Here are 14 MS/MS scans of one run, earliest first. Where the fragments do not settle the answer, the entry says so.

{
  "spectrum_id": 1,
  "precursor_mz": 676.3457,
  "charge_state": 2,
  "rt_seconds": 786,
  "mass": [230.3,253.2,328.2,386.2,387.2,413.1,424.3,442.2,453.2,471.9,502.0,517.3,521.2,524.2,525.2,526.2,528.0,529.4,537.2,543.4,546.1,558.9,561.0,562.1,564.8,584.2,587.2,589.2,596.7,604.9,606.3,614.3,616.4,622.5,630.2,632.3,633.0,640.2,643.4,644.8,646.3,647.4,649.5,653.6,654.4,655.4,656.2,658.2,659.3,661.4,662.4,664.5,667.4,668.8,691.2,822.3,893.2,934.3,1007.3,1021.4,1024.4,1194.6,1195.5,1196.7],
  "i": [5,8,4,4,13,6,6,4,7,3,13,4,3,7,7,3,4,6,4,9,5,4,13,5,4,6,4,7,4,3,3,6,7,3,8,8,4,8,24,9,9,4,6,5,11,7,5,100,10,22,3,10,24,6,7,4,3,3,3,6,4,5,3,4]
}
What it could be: {"[+229.1629]-TSGSEMANK[+42.0106]R": "confident"}
What each peak is: p-18^2+ (667.4) | y5 (661.4) | b5 (691.2) | y9 (1021.4) | y3-17 (442.2) | y2-17 (328.2) | b6 (822.3) | b8 (1007.3) | y8 (934.3) | y5 isotope (662.4)

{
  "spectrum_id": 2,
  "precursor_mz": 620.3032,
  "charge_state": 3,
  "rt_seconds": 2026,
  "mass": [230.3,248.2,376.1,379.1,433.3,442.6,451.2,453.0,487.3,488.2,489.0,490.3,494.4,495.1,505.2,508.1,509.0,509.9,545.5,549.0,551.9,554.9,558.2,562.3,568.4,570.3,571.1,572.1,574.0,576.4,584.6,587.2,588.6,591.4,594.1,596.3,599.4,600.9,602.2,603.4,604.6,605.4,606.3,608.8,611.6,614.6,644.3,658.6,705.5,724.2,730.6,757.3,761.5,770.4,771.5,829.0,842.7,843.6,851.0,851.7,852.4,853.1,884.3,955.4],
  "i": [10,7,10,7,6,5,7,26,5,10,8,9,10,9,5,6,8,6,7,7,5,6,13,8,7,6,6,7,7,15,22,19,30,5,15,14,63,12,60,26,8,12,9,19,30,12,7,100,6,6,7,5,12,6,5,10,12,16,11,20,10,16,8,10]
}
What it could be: {"[+229.1629]-HGK[+42.0106]YM[+15.9949]AC[+57.0215]C[+57.0215]LLYR": "probable"}
What each peak is: b5^2+ (453.0) | b3-18 (576.4) | b10^2+ (761.5) | p-18^3+ (614.6) | y7 (955.4) | b6^2+ (488.2) | y6 (884.3) | b7^2+ (568.4) | y3 (451.2) | y5 (724.2) | y3-18 (433.3) | y8^2+ (551.9)

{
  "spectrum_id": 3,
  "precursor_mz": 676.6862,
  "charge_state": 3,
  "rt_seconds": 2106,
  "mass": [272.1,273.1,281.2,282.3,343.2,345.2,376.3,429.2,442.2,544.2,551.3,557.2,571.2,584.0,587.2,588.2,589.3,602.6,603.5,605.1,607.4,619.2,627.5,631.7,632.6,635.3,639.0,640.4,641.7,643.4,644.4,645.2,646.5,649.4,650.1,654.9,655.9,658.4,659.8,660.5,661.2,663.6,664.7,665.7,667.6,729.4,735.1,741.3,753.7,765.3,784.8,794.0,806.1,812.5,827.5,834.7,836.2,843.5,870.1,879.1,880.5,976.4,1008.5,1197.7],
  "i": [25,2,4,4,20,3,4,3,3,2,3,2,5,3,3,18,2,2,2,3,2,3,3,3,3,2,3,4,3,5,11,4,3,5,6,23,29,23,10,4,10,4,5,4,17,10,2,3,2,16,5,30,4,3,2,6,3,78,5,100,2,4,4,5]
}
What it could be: {"[+229.1629]-EAGTPSLDSEAK[+42.0106]EVAPR": "probable"}
What each peak is: b15^2+ (879.1) | b14^2+ (843.5) | b13^2+ (794.0) | y2 (272.1) | y3 (343.2) | b4 (588.2) | b11^2+ (644.4) | b12^2+ (729.4) | y5 (571.2) | y7 (812.5) | y6 (741.3) | y4 (442.2) | b4 isotope (589.3)

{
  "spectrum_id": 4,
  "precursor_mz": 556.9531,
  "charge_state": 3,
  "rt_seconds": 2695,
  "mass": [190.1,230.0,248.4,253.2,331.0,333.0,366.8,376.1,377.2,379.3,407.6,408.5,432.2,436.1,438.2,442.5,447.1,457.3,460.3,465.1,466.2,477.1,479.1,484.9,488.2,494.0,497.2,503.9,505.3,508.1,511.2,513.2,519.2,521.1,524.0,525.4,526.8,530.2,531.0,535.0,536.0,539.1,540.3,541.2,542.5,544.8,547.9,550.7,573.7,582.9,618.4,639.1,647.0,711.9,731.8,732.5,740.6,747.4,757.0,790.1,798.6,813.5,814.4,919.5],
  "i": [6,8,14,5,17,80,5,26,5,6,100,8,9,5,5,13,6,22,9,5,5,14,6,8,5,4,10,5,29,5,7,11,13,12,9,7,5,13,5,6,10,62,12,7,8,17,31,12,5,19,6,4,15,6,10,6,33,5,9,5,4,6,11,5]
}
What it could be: {"[+42.0106]-M[+15.9949]QSNK[+42.0106]TFNLEK[+229.1629]": "confident"}
What each peak is: y10^2+ (740.6) | y2 (505.3) | y1 (376.1) | b9^2+ (582.9) | b4 (519.2) | b7-18^2+ (460.3) | y4 (732.5) | b1 (190.1) | y3 (618.4)

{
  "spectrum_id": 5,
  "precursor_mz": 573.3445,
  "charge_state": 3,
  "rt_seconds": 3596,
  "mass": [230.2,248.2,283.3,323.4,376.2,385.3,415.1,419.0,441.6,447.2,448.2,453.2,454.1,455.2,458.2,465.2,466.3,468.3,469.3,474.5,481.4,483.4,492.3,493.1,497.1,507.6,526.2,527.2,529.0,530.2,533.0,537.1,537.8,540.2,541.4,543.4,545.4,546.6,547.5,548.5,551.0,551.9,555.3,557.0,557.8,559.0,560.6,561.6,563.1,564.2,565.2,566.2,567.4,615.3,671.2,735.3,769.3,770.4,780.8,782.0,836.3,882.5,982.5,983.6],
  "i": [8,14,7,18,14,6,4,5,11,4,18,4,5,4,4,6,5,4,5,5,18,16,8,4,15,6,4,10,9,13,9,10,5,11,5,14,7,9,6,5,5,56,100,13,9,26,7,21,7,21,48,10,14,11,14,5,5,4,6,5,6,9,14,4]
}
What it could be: {"[+229.1629]-GTLNPGLTK[+42.0106]PPVPR": "probable"}
What each peak is: y10^2+ (551.9) | y5 (565.2) | b8-18^2+ or b3-18 (483.4) | y10-18^2+ (543.4) | p-18^3+ (567.4) | b4 (615.3) | y5 isotope (566.2) | b7 (882.5) | b8^2+ (492.3) | y6 (735.3) | y7^2+ (419.0) | b6 (769.3) | y4 (468.3)

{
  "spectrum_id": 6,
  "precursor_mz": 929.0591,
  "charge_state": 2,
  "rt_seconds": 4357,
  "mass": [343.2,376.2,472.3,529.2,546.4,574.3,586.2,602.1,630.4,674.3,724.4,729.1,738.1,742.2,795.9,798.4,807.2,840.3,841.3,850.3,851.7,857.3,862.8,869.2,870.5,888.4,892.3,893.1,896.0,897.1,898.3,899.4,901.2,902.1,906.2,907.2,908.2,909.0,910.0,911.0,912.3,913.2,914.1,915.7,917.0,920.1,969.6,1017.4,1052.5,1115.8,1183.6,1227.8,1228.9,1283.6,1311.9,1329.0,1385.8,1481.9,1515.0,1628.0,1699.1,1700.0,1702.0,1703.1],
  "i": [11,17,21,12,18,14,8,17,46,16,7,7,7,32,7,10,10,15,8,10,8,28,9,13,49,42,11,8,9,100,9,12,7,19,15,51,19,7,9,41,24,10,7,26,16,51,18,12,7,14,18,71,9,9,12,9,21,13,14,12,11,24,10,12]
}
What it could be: {"[+229.1629]-IEGTPLETIQK[+42.0106]K[+229.1629]": "confident"}
What each peak is: y8 (1227.8) | p-18^2+ (920.1) | y5-18 (870.5) | b4 (630.4) | y5 (888.4) | y10 (1385.8) | b2 (472.3) | y2 (546.4) | b7 (969.6) | b9 (1183.6) | y1 (376.2) | y3 (674.3) | b6 (840.3) | y11 (1515.0) | b11 (1481.9) | b3 (529.2) | y6 (1017.4) | b10 (1311.9) | b1 (343.2) | y9 (1329.0) | y8 isotope (1228.9) | b6 isotope (841.3) | b8-18 (1052.5)

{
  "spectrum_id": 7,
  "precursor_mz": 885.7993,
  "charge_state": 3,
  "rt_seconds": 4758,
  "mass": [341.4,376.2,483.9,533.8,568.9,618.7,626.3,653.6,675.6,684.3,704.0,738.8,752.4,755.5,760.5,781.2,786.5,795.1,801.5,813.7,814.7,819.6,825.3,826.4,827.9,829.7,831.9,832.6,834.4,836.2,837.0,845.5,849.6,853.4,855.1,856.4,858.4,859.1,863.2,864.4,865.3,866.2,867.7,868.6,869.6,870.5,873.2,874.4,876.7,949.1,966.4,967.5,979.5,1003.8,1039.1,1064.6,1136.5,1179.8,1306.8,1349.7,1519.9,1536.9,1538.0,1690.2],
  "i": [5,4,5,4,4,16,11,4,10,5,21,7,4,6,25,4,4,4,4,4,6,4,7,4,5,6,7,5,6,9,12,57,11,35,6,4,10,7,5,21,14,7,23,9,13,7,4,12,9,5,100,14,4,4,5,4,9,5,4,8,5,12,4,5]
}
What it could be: {"[+229.1629]-VEPAPAANSLGLGLK[+42.0106]PGQSM[+15.9949]MGSR": "possible", "[+229.1629]-VEPAPAANSLGLGLK[+42.0106]PGQSMM[+15.9949]GSR": "possible"}
The peaks do not settle the modification site.
What each peak is for the first candidate: y9 (966.4) | b15^2+ (845.5) | b14^2+ (760.5) | b13^2+ (704.0) | b11^2+ (618.7) | y9 isotope (967.5) | b4 (626.3) | b12^2+ (675.6) | y10 (1136.5) | b12 (1349.7) | y14^2+ (738.8) | b14 (1519.9) | y9^2+ (483.9) | y6 (684.3) | b10 (1179.8) | b8 (979.5) | y15-18^2+ (786.5) | y10^2+ (568.9)

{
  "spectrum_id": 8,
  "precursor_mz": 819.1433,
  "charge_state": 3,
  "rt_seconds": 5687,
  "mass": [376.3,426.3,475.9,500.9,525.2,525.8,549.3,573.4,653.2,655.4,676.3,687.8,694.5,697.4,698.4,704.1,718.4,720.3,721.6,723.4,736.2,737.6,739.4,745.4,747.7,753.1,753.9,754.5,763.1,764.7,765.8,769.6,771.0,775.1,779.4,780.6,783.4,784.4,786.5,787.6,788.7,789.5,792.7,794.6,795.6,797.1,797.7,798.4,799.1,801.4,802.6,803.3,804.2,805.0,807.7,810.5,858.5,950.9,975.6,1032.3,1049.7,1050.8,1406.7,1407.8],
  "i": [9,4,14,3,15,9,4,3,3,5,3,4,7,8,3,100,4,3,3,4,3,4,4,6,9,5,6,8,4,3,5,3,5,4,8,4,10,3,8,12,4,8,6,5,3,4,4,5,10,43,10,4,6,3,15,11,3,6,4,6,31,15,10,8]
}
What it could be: {"[+229.1629]-GSPLLGPVVPGPSPIPSVTEK[+42.0106]R": "probable"}
What each peak is: y13^2+ (704.1) | b9 (1049.7) | b9 isotope (1050.8) | b8^2+ (475.9) | y13 (1406.7) | b6 (754.5) | b5 (697.4) | y13 isotope (1407.8) | b13^2+ (694.5) | y12^2+ (655.4) | y7 (858.5) | b5 isotope (698.4)

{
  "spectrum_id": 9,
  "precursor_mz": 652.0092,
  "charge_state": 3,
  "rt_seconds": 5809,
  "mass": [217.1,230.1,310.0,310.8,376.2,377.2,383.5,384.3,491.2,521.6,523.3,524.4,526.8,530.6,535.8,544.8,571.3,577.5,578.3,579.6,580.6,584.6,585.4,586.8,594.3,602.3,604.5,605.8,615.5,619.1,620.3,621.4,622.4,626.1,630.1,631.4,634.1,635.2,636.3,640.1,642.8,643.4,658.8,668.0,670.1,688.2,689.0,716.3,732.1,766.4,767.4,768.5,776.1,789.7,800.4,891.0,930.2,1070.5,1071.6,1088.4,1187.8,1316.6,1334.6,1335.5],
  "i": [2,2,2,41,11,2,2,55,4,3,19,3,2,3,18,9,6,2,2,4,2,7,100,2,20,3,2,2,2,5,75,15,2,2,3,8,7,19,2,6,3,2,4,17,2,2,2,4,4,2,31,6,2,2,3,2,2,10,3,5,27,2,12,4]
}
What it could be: {"[+229.1629]-SSSQENLLDEVM[+15.9949]K[+229.1629]": "likely"}
What each peak is: y2 (523.3) | b8-18^2+ (535.8) | y9^2+ (668.0) | b8-18 (1070.5) | b8^2+ (544.8) | b8 (1088.4) | b4 (619.1) | b11^2+ (716.3) | b3 (491.2) | b8-18 isotope (1071.6) | y2 isotope (524.4)

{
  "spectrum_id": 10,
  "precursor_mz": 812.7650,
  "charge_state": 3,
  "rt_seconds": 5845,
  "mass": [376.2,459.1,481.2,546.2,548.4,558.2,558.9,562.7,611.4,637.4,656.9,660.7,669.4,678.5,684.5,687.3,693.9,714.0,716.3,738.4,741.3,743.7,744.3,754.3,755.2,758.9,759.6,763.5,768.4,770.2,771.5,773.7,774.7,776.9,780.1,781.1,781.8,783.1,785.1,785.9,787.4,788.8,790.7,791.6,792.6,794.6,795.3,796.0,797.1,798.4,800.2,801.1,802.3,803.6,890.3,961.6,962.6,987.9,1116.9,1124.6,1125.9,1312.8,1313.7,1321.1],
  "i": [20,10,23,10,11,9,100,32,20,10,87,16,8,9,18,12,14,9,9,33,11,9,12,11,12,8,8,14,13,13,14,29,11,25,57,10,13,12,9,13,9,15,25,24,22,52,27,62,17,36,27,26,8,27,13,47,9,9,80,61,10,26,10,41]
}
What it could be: {"[+229.1629]-IIDINYYPVPEAC[+57.0215]LSNK[+42.0106]R": "probable"}
What each peak is: y9^2+ (558.9) | y11^2+ (656.9) | y9 (1116.9) | b7 (1124.6) | b6 (961.6) | b5 (798.4) | y12^2+ (738.4) | y11 (1312.8) | b4 (684.5) | y4 (546.2) | y11 isotope (1313.7) | b6 isotope (962.6)

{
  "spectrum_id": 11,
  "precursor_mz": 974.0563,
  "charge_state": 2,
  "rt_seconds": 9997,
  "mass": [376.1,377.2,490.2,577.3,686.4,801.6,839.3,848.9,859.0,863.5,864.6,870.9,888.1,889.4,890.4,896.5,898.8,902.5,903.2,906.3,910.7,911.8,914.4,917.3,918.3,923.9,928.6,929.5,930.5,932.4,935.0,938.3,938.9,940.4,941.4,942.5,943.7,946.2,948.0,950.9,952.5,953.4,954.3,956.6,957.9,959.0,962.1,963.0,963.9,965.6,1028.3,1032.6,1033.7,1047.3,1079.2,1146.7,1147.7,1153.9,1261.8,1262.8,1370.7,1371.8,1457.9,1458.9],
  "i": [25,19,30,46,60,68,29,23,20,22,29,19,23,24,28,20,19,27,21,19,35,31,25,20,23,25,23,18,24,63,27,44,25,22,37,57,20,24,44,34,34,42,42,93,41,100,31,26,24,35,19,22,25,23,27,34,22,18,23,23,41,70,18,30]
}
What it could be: {"[+229.1629]-DLLDDLK[+42.0106]SELTGK[+229.1629]": "probable"}
What each peak is: b5 (801.6) | b4 (686.4) | y8 (1146.7) | b6 (914.4) | y7 (1033.7) | y1 (376.1) | y9 isotope (1262.8) | y9 (1261.8) | y6 (863.5) | y8 isotope (1147.7) | b6-18 (896.5)

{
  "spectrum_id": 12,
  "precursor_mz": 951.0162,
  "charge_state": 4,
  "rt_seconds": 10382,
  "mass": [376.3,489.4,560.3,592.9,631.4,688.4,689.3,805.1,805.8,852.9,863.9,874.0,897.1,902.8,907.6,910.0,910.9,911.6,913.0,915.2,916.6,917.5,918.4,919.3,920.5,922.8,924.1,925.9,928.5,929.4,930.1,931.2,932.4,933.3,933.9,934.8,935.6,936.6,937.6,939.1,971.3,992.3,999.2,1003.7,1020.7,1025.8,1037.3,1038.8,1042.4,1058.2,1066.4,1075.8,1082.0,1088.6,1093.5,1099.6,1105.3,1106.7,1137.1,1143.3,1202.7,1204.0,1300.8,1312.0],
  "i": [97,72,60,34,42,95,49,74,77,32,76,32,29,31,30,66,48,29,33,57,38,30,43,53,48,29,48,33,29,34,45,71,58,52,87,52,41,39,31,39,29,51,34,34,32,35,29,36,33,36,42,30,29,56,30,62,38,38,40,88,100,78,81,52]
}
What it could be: {"[+229.1629]-IVFVPGC[+57.0215]SIPLTIVK[+42.0106]SDGGYTYDTSDLAAIK[+229.1629]": "probable"}
What each peak is: b9 (1202.7) | y1 (376.3) | b4 (688.4) | y2 (489.4) | y15^2+ (910.0) | y3 (560.3) | b16^2+ (992.3) | b4 isotope (689.3) | y4 (631.4) | b19^2+ (1106.7) | y17^2+ or y27^3+ (1038.8) | y7-18 (928.5)

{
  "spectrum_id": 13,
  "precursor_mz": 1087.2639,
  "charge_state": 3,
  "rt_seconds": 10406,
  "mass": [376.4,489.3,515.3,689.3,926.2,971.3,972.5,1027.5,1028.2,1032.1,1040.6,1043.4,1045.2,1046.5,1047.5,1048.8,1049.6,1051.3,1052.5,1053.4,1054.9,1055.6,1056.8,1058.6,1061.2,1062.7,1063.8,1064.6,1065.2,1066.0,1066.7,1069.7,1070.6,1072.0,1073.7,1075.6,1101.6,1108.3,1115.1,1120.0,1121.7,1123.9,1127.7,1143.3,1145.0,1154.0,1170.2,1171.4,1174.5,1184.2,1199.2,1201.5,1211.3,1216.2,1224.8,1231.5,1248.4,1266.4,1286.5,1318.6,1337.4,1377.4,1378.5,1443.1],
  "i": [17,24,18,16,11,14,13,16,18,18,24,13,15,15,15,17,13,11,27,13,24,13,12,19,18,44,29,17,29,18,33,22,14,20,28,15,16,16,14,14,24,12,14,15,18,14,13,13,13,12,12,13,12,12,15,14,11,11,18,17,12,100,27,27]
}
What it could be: {"[+229.1629]-GEVPC[+57.0215]TVTSASPLEEATLSELK[+42.0106]TVLK[+229.1629]": "probable"}
What each peak is: b24-18^2+ (1377.4) | b8 (1073.7) | b25^2+ (1443.1) | y2 (489.3) | y19^2+ or b20^2+ (1145.0) | b22^2+ (1286.5) | b3 (515.3) | y1 (376.4) | b11 (1318.6) | y7 (1101.6) | y4 (689.3) | b10 (1231.5) | b21^2+ (1201.5) | b8-18 (1055.6)

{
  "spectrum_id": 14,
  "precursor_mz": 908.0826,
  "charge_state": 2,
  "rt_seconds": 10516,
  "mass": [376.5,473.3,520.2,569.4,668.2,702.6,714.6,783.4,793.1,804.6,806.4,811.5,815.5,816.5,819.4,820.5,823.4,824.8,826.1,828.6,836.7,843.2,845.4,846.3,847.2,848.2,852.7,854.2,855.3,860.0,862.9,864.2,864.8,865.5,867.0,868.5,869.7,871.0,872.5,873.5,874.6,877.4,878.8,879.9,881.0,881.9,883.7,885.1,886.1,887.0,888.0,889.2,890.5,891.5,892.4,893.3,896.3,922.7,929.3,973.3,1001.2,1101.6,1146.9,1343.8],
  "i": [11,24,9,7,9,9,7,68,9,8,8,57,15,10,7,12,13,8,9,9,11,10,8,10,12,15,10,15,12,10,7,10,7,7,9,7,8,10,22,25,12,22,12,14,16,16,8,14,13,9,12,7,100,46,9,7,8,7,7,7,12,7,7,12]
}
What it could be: {"[+229.1629]-LLLVFWEIVPK[+229.1629]": "probable"}
What each peak is: y2 (473.3) | b5 (815.5) | b5 isotope (816.5) | b3 (569.4)

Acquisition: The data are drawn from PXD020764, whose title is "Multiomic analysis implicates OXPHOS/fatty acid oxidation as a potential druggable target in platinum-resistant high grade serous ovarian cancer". The origin of the sample is Homo sapiens. Protease used: trypsin. MS/MS on Orbitrap Fusion, fragmentation by CID. Expect fragment mass errors of up to 0.5 m/z.